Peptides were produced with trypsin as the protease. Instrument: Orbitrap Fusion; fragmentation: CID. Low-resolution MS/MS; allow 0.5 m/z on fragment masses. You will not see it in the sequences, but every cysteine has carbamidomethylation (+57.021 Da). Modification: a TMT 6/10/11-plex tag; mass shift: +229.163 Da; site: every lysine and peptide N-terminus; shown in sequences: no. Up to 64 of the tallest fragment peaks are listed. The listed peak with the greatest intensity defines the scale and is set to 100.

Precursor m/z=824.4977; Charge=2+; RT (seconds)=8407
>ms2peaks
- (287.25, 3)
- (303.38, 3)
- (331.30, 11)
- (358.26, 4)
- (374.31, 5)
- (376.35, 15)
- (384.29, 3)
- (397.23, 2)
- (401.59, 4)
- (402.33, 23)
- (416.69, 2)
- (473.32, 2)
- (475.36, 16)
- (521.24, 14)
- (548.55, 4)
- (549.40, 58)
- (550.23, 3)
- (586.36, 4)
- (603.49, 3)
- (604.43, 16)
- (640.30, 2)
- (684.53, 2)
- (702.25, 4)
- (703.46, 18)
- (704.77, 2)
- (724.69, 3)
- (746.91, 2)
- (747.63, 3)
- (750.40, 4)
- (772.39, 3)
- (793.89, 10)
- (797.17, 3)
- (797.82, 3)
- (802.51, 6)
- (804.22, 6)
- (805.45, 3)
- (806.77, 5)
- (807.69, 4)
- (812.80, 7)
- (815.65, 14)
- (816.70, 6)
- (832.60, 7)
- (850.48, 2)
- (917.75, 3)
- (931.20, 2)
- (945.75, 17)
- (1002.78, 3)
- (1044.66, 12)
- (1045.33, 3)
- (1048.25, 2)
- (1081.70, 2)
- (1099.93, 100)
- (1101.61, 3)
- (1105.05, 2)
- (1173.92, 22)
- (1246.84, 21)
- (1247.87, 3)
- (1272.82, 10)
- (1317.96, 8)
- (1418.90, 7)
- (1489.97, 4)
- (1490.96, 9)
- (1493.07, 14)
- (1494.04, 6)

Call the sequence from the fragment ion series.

The 2+ precursor at m/z 824.4977 corresponds to a neutral mass of 1646.981 Da.

y series, C-terminal end first, starting from the mass of water plus a proton (19.018):
y1 376.35: +357.33 = K(+229.16)
y2 475.36: +99.01 = V
y3 604.43: +129.07 = E
y4 703.46: +99.03 = V
y6 1002.78: +299.32 = tentatively L/I + W, order unknown
y7 1099.93: +97.15 = P
y8 1246.84: +146.91 = F
y9 1317.96: +71.12 = A
Interval from the last y ion to the full peptide (MH+): 330.03 = T with the terminal +229.16

In the b series, reading runs from the N-terminus and begins at a proton (1.007):
b1 331.30: +330.29 = T with the terminal +229.16
b2 402.33: +71.03 = A
b3 549.40: +147.07 = F
b5 832.60: +283.20 = tentatively P + W, order unknown
b6 945.75: +113.15 = L/I
b7 1044.66: +98.91 = V
b8 1173.92: +129.26 = E
b9 1272.82: +98.90 = V
From the last b ion up to MH+ less water: 357.16 = K(+229.16)

Between the cleavages of b 832.60 and y 1002.78, by the precursor mass: 186.38 = W

Peptide match TAFPWLVEVK; calc. mass 1646.980 Da. The ladders do not distinguish L from I.

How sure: confident
Peak labels: 1099.93 is y7 | 549.40 is b3 | 402.33 is b2 | 1173.92 is b8 | 1246.84 is y8 | 703.46 is y4 | 945.75 is b6 | 604.43 is y3 | 475.36 is y2 | 376.35 is y1 | 815.65 is precursor-H2O²⁺ | 521.24 is a3 | 1044.66 is b7 | 331.30 is b1 | 1272.82 is b9 | 1317.96 is y9 | 832.60 is b5 | 374.31 is a2 | 358.26 is y1-H2O | 550.23 is b3+i | 1002.78 is y6 | 384.29 is b2-H2O | 303.38 is a1 | 1247.87 is y8+i | 1081.70 is y7-H2O